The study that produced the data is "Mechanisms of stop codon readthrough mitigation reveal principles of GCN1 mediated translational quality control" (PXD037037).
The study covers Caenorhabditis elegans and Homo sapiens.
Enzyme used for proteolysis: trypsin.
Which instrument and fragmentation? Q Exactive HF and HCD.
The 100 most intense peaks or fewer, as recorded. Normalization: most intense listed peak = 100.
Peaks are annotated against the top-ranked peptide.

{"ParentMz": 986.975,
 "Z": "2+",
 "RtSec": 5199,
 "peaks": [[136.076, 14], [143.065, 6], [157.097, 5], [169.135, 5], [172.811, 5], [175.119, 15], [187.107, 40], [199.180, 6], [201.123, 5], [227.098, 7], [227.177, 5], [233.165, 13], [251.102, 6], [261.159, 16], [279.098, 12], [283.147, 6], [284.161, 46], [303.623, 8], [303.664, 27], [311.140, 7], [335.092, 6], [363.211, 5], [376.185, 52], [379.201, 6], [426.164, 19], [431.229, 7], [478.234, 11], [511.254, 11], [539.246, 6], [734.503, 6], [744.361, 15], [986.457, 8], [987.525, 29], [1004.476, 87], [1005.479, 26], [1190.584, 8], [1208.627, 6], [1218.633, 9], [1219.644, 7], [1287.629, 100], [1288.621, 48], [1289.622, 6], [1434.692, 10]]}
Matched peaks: 136.076 = Imm-Y, 175.119 = y1, 233.165 = a2, 251.102 = internal-DY-CO, 261.159 = b2, 279.098 = internal-DY, 284.161 = internal-PK[+58.0055], 311.140 = internal-YF, 376.185 = b3, 426.164 = internal-FDY, 431.229 = internal-FPK[+58.0055], 511.254 = a4, 539.246 = b4, 744.361 = y7, 1004.476 = y9, 1005.479 = y9 iso1, 1190.584 = y10, 1287.629 = y11, 1288.621 = y11 iso1, 1289.622 = y11 iso2, 1434.692 = y12
Likeliest peptide: LFDYFPK[+58.0055]PYPNSEAAR
Probability: 0.75